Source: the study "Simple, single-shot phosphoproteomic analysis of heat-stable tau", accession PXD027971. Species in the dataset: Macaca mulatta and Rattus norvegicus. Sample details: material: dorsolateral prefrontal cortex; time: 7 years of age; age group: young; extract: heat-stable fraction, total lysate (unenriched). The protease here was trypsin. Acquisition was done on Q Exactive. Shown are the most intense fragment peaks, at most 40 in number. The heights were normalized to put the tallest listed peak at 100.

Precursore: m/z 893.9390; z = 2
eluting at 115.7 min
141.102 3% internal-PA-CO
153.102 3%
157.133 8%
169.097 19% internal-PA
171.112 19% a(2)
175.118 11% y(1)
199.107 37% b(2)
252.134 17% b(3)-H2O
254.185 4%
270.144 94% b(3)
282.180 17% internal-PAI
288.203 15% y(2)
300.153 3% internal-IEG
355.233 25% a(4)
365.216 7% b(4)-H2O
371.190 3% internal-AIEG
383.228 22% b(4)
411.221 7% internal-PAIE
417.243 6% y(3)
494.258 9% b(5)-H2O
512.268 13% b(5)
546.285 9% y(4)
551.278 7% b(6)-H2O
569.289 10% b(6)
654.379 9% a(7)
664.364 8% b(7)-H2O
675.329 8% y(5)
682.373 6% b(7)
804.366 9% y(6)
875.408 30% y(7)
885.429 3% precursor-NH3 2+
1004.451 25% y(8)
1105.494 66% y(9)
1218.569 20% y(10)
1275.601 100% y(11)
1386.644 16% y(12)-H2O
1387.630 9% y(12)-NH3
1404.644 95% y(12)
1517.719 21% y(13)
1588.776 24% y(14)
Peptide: TPAIEGLTEAEEEELR, probability 99%
Modifications: none; Formula: C75H123N19O31; Precursor error: +0.1 ppm; Share of listed intensity explained: 98%; Bonds covered: 14 of 15; Measured neutral mass: 1785.863 Da; Residues the ladder does not order: T1-P2